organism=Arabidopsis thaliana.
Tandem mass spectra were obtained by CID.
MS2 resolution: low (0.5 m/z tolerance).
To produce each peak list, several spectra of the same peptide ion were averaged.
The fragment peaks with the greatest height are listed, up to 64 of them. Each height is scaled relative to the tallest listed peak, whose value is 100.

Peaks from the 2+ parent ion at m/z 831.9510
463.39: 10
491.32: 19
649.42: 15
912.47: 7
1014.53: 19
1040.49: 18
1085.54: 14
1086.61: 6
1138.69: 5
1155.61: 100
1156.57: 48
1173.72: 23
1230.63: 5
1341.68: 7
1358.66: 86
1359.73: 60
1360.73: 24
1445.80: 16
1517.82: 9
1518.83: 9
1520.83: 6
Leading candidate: [iTRAQ8plex]-WSAYVEDGK[iTRAQ8plex]
Confidence: confident, 99%
Other candidates: none in contention
Modified residues: an iTRAQ 8-plex tag on the N-terminus and an iTRAQ 8-plex tag on K9; Theoretical neutral mass: 1661.8874 Da; Explained intensity: 50%; Stretches of unproven order: Y4-E6, G8-K9
Labelled peaks: 463.39 [a1]; 491.32 [b1]; 649.42 [b3]; 1014.53 [y6]; 1040.49 [b6]; 1085.54 [y7]; 1086.61 [y7 M+1]; 1138.69 [b7-NH3]; 1155.61 [b7]; 1156.57 [b7 M+1]